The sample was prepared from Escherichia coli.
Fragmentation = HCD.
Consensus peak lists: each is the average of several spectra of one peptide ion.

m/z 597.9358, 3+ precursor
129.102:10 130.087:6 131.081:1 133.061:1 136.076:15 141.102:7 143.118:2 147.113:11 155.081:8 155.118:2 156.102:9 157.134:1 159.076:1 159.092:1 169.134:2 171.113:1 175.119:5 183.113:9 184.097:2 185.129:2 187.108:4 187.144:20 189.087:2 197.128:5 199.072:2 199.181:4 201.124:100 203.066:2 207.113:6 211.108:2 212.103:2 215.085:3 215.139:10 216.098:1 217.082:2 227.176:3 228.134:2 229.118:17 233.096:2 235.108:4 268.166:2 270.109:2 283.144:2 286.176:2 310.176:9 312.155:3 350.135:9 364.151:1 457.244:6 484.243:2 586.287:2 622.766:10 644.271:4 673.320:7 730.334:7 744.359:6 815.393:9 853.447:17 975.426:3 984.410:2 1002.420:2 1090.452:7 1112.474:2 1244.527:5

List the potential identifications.
DIT[Carbamidomethyl]LAMDC[Carbamidomethyl]AASEFYK - 0.99

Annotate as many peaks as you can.
y1-H2O+ 129.102, y1-NH3+ 130.087, int AS-CO 131.081, Imm-Y 136.076, y1+ 147.113, int LA-CO 157.134, int AS 159.076, int LA 185.129, int SE-CO 189.087, int SE-H2O 199.072, a2+ 201.124, b2-H2O+ 211.108, int SE 217.082, b2+ 229.118, y2+ 310.176, int SEF 364.151, y3+ 457.244, y4+ 586.287, y5+ 673.320, y6+ 744.359, y7+ 815.393, y8+ 975.426, y9+ 1090.452

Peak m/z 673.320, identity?
The peak at m/z 673.320 is the ion y5+, which here means the last 5 residues (SEFYK), charge 1+.

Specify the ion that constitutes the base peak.
For m/z 201.124, the assignment is a2+: the first 2 residues (DI), charge 1+, minus CO.

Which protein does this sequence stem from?
Enolase (eno, P0A6P9), residues 240 to 254.